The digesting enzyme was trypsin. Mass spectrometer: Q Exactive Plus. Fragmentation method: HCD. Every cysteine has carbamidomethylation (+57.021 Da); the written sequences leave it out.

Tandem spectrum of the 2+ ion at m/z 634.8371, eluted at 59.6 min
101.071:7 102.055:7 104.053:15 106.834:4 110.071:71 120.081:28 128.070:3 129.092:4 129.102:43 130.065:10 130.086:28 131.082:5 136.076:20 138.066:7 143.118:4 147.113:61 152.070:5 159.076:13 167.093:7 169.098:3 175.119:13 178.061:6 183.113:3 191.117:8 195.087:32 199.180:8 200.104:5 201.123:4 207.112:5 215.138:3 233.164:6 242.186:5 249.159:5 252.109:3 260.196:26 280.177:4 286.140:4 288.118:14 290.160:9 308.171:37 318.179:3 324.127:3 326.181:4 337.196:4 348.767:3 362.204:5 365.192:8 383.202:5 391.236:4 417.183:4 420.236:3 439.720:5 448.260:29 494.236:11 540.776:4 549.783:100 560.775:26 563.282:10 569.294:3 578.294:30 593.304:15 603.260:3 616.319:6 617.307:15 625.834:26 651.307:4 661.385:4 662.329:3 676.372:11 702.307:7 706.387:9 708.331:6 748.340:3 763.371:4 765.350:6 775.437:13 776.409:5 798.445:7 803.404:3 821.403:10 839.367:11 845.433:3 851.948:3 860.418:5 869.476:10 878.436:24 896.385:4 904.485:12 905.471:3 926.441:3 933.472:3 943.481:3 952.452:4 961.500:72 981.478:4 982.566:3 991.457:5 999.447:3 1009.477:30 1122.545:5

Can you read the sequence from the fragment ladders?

The precursor, m/z 634.8371 with charge state 2+, has neutral mass 1267.660 Da.

Reading the y ions from the C-terminus, with water plus a proton (19.018) as the start:
y1 147.113: +128.095 = K
y2 260.196: +113.083 = L/I
y3 391.236: +131.040 = M
y4 448.260: +57.024 = G
y5 563.282: +115.022 = D
y6 676.372: +113.090 = L/I
y7 775.437: +99.065 = V
y8 904.485: +129.048 = E
y9 961.500: +57.015 = G
Whole peptide (MH+) minus the last y ion: 307.17 = an unassigned stretch

The b ions, taken from the N-terminus, build up from a proton (1.007):
b? 308.171: +307.164 = an unassigned stretch
b? 365.192: +57.021 = G
b? 494.236: +129.044 = E
b? 593.304: +99.068 = V
b? 706.387: +113.083 = L/I
b? 821.403: +115.016 = D
b? 878.436: +57.033 = G
b? 1009.477: +131.041 = M
b? 1122.545: +113.068 = L/I
Remaining mass between the last b ion and MH+ - H2O: 128.11 = K

Partial sequence: [307.164 Da]GEVLDGMLK. Leu and Ile weigh the same, so both are written L.

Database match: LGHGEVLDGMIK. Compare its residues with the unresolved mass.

Gap 307.164 -> LGH (307.164)
Total: 1267.659 Da calculated, 1267.660 Da from the precursor.

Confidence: very strong, 99%
Assigned peaks: 102.06 is imm E; 104.05 is imm M; 110.07 is imm H; 129.10 is y1-H2O; 130.09 is y1-NH3; 143.12 is a2; 147.11 is y1; 167.09 is internal-GH-CO; 195.09 is internal-GH; 242.19 is y2-H2O; 252.11 is internal-GHG; 260.20 is y2; 280.18 is a3; 286.14 is internal-GEV; 290.16 is b3-H2O; 308.17 is b3; 324.13 is internal-HGE; 337.20 is a4; 365.19 is b4; 391.24 is y3; 439.72 is b9 2+; 448.26 is y4; 494.24 is b5; 540.78 is y10-H2O 2+; 549.78 is y10 2+; 563.28 is y5; 569.29 is y11-H2O 2+; 578.29 is y11 2+; 593.30 is b6; 625.83 is parent-H2O 2+; 676.37 is y6; 706.39 is b7; 775.44 is y7; 803.40 is b8-H2O; 821.40 is b8; 860.42 is b9-H2O; 878.44 is b9; 904.49 is y8; 943.48 is y9-H2O; 961.50 is y9; 981.48 is a10; 991.46 is b10-H2O; 1009.48 is b10; 1122.55 is b11